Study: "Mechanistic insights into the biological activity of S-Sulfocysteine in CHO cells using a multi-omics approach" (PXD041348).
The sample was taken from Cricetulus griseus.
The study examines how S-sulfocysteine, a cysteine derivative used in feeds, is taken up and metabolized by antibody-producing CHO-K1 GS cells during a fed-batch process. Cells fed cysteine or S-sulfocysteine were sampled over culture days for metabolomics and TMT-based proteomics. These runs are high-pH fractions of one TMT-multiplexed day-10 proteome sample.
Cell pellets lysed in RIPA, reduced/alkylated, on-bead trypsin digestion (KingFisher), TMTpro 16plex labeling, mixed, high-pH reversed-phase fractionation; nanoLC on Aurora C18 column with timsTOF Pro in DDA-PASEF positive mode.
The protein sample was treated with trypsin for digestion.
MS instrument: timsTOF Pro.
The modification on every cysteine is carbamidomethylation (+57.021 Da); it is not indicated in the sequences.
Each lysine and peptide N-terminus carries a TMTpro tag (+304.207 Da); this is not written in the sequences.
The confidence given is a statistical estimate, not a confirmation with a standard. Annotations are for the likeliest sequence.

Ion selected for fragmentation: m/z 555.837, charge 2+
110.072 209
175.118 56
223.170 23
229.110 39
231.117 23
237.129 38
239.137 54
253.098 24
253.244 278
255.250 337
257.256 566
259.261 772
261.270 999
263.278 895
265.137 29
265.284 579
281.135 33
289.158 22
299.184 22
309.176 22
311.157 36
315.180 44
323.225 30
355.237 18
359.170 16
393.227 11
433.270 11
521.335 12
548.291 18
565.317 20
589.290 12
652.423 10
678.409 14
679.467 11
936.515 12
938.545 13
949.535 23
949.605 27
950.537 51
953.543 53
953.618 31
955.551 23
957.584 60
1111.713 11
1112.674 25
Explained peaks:
110.072  imm(H)
175.118  y1
433.270  b1
548.291  y5-NH3
565.317  y5
678.409  y6
Candidates:
1. QLS[Dehydrated]ALHR (long shot, 25%)
Neutral mass: 1109.659 Da